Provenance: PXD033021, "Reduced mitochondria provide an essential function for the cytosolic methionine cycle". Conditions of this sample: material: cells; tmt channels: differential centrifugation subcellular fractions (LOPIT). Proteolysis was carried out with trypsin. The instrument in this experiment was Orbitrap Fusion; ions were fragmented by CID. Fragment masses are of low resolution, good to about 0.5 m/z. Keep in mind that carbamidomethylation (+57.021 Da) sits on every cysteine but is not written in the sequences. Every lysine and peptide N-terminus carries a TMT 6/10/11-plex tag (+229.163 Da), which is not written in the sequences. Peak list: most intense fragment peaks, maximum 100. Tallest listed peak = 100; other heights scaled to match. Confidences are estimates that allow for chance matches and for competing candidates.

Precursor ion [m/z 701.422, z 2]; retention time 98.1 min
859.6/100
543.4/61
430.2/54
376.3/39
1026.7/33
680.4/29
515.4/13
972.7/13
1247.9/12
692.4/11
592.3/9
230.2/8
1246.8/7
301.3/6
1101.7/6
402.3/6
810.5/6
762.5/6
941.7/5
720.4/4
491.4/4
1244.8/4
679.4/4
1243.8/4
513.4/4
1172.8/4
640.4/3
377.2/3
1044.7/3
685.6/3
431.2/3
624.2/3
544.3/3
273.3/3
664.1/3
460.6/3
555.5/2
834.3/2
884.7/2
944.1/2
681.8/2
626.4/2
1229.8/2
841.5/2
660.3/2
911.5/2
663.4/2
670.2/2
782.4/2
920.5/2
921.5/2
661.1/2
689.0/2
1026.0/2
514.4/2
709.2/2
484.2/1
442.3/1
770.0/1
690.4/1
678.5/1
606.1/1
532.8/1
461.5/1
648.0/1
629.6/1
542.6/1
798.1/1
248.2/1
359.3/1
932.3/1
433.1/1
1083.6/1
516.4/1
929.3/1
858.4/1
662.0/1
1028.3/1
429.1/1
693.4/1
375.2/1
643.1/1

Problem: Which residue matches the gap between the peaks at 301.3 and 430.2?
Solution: The spacing of 128.9 matches glutamate (E), whose residue mass is 129.0.

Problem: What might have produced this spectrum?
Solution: AEIPGLTDK [99%]

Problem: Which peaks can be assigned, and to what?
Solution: 273.3 [a1+], 301.3 [b1+], 376.3 [y1+], 377.2 [y1+ M+1], 402.3 [a2+], 430.2 [b2+], 431.2 [b2+ M+1], 491.4 [y2+], 515.4 [a3+], 543.4 [b3+], 544.3 [b3+ M+1], 592.3 [y3+], 640.4 [b4+], 679.4 [b5-H2O+], 680.4 [b5-NH3+], 692.4 [prec-H2O++], 762.5 [y5+], 810.5 [b6+], 841.5 [y6-H2O+], 859.6 [y6+], 972.7 [y7+], 1026.7 [b8+], 1101.7 [y8+]

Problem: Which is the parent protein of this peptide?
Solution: 40S ribosomal protein S6 (PAPYR_10162, A0ABQ8UC79), residues 119 to 127.

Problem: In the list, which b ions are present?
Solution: b1, b2, b3, b4, b6 and b8.